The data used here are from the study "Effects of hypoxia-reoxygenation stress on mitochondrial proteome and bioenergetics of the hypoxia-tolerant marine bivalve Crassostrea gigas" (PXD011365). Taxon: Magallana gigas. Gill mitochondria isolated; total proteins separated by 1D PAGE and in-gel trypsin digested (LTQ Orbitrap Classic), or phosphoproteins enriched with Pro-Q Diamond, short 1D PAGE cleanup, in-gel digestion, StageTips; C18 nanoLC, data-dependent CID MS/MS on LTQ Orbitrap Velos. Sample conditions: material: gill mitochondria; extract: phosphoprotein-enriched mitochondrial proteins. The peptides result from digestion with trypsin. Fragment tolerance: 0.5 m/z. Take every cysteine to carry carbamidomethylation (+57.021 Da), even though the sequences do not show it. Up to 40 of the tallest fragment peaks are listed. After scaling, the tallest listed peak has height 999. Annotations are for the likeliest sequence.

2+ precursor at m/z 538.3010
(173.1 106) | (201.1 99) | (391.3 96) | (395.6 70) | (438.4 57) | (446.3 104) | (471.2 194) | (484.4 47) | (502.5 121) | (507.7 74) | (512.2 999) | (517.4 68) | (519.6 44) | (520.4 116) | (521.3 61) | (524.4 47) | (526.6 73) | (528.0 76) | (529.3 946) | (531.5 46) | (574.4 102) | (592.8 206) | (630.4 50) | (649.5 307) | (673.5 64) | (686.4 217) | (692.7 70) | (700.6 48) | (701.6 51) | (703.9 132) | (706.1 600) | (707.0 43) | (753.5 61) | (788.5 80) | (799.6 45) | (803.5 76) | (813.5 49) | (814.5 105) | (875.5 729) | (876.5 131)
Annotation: 173.1 a(2), 201.1 b(2), 438.4 y(8)(2+), 446.3 y(4), 484.4 b(5)-18, 529.3 p-18(2+), 574.4 y(5), 630.4 b(6), 673.5 y(6), 788.5 y(7), 813.5 b(8)-17, 875.5 y(8), 876.5 y(8) 13C
Putative peptide: SLSDVQSIVK
How sure: 0.99
Molecular formula: C46H82N12O17 | Calculated mass: 1074.5921 Da | Share of listed intensity explained: 39% | Bonds covered: 5 of 9 | Observed mass: 1074.587 Da | Residues whose order the peaks leave open: S1-L2, S7-K10